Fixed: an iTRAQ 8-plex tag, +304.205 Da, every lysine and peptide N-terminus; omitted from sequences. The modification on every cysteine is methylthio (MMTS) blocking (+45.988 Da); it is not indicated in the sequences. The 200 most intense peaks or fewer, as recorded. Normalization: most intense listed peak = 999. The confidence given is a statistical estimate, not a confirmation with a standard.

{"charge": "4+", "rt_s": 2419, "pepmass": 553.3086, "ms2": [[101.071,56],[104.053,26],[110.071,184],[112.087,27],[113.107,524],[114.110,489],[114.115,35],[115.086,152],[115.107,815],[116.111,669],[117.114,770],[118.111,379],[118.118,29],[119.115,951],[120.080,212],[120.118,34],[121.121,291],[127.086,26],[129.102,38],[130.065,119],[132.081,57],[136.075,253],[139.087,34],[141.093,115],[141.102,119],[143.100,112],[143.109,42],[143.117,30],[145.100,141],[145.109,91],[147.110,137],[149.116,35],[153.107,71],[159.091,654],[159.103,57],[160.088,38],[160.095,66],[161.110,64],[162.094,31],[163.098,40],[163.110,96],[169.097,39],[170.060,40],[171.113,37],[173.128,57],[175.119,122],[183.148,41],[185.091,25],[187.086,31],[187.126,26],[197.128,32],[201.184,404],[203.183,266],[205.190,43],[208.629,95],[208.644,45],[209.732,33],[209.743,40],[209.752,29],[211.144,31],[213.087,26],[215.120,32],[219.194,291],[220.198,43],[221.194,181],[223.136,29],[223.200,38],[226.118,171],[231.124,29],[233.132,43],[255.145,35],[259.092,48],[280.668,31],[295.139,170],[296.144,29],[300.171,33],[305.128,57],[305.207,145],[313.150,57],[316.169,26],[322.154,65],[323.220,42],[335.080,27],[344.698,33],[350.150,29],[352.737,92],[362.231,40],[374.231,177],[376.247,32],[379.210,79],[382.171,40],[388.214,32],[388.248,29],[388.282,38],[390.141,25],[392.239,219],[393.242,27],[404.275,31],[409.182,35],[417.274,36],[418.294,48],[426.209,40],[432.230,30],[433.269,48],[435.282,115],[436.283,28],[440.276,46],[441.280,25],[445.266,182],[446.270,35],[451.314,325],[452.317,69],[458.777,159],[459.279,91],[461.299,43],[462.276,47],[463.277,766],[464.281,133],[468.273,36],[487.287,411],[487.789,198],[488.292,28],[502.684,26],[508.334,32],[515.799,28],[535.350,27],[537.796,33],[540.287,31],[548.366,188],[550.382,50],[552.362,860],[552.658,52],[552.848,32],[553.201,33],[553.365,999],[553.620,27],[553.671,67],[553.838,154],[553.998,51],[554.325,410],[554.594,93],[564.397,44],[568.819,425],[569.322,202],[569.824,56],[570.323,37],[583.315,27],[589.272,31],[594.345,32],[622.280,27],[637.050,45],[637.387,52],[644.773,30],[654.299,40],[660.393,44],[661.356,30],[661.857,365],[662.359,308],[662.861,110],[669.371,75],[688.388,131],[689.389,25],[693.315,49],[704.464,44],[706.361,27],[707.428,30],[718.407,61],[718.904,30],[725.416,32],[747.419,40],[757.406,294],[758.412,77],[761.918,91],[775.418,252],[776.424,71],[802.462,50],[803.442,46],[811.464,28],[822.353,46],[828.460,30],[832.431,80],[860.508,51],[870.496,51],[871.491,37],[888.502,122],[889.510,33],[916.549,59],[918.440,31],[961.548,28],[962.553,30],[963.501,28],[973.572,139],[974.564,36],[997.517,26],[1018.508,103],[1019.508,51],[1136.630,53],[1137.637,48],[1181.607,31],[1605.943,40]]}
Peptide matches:
1. SAPQSIWYGPDRPK	confident, 99%
PTMs: only the fixed ones
Mass error: -2.4 ppm
Intensity explained: 58%
Backbone bonds with an ion: 11 of 13
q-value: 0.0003
Order not fixed by the main ion series: P3-Q4, P10-D11
Fragment ions: 101.07 (immonium Q), 112.09 (immonium R-NH3), 113.11 (reporter), 114.11 (reporter), 114.12 (reporter), 115.11 (reporter), 116.11 (reporter), 117.11 (reporter), 118.11 (reporter), 118.12 (reporter), 119.12 (reporter), 120.12 (reporter), 121.12 (reporter), 136.08 (immonium Y), 141.10 (int. AP-CO), 159.09 (immonium W), 160.10 (immonium W iso1), 169.10 (int. AP), 185.09 (int. PD-CO), 213.09 (int. PD), 226.12 (int. PQ), 295.14 (int. PQS-H2O), 296.14 (int. PQS-H2O iso1), 300.17 (int. IW), 313.15 (int. PQS), 322.15 (int. WY-CO), 350.15 (int. WY), 352.74 (y3++), 392.24 (b1+), 393.24 (b1+ iso1), 426.21 (int. GPDR), 435.28 (a2+), 436.28 (a2+ iso1), 445.27 (b2-H2O+), 446.27 (b2-H2O+ iso1), 451.31 (y1+), 452.32 (y1+ iso1), 458.78 (y5++), 459.28 (y5++ iso1), 463.28 (b2+), 464.28 (b2+ iso1), 487.29 (y6++), 487.79 (y6++ iso1), 488.29 (y6++ iso2), 548.37 (y2+), 568.82 (y7++), 569.32 (y7++ iso1), 569.82 (y7++ iso2), 570.32 (y7++ iso3), 583.32 (y12+++), 660.39 (a4+), 661.86 (y8++), 662.36 (y8++ iso1), 662.86 (y8++ iso2), 688.39 (b4+), 689.39 (b4+ iso1), 704.46 (y3+), 718.41 (y9++), 718.90 (y9++ iso1), 757.41 (b5-H2O+), 758.41 (b5-H2O+ iso1), 761.92 (y10++), 775.42 (b5+), 776.42 (b5+ iso1), 802.46 (y4-NH3+), 860.51 (a6+), 870.50 (b6-H2O+), 888.50 (b6+), 889.51 (b6+ iso1), 916.55 (y5+), 973.57 (y6+), 1136.63 (y7+), 1137.64 (y7+ iso1)

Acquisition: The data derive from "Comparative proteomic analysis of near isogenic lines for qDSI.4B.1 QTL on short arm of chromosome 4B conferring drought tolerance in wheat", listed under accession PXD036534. organism=Triticum aestivum. Experimental condition: strain: near-isogenic line pair qDSI.4B.1-8; material: flag leaf; time: 7 days after anthesis; fraction: 8. The proteins were cleaved with trypsin. Data were collected on Q Exactive HF.